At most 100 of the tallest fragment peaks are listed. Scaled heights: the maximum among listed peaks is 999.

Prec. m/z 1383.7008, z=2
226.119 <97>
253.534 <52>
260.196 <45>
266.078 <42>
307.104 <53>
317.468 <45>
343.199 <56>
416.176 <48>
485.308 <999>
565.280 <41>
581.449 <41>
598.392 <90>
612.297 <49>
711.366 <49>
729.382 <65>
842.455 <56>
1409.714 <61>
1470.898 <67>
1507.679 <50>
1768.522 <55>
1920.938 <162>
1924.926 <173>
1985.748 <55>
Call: TLQATDVISALEDMEFEQFIPQLK (confidence 90%)
Modified residues: none | Molecular formula: C124H196N28O41S | Calculated monoisotopic mass: 2765.3833 Da | Share of listed intensity explained: 73% | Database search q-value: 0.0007 | Protein match: DNA polymerase epsilon subunit 3 (NEMVEDRAFT_v1g170236, A7SG28) | Residues: 63-86 | Organism: Nematostella vectensis | Neutral mass: 2765.387 Da
Peaks accounted for:
- 260.20: y2 +LK
- 485.31: y4 +PQ
- 598.39: y5 +I
- 1409.71: y11
- 1924.93: y16
- 343.20: b3 +TLQ
- 729.38: b7
- 842.46: b8 +I
- 612.30: b6-H2O
- 711.37: b7-H2O
- 226.12: int. PQ
- 416.18: int. QATD

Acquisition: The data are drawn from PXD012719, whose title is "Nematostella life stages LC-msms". Taxonomy: Nematostella vectensis. Protein cleavage by trypsin. These are HCD spectra acquired on Q Exactive.